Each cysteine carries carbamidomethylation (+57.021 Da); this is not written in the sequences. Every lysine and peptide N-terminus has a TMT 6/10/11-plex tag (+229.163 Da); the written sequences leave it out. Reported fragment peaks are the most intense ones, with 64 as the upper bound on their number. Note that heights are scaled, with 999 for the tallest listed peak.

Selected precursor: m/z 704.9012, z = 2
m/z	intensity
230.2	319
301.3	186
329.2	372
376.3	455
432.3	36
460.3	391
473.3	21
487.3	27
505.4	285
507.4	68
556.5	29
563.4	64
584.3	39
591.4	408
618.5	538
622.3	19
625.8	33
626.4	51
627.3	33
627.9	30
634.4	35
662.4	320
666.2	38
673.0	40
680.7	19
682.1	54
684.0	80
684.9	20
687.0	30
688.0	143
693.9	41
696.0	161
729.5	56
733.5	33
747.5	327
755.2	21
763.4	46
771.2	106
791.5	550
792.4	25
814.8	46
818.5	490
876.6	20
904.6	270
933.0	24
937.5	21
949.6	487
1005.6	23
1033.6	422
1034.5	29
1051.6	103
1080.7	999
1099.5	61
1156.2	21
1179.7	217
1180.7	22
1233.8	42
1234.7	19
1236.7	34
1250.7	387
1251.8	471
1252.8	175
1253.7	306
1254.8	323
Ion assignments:
mz,ion
301.3,a1
329.2,b1
376.3,y1
432.3,a2
460.3,b2
505.4,y2
563.4,a3
591.4,b3
618.5,y3
634.4,a4
662.4,b4
696.0,precursor-H2O^2
729.5,y4-H2O
747.5,y4
763.4,a5
791.5,b5
792.4,b5 M+1
818.5,y5
876.6,a6
904.6,b6
949.6,y6
1005.6,a7
1033.6,b7
1034.5,b7 M+1
1080.7,y7
Proposed peptide: VMMAELEK
Probability: 0.99
Mods: only the fixed ones; Share of listed intensity explained: 66%; Bonds covered: 7 of 7; From protein: Fanconi anemia group D2 protein (FANCD2, Q9BXW9); Location: 1237-1244; Organism: Homo sapiens; Measured neutral mass: 1407.788 Da; Stretches of unproven order: none

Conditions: Source species: Homo sapiens. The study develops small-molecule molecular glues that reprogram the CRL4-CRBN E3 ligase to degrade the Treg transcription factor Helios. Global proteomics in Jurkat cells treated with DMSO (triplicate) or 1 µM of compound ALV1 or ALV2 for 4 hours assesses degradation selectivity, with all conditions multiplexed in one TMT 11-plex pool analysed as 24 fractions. Experimental condition: run type: fraction series; strain: Jurkat; material: cells; health: T-cell acute lymphoblastic leukemia cell line; time: 4 hours; tmt channels: vehicle (DMSO) x3, ALV1 1 µM, ALV2 1 µM; fraction: 13. Digestion: trypsin. Setup: Orbitrap Fusion Lumos, CID. Fragment masses are of low resolution, good to about 0.5 m/z.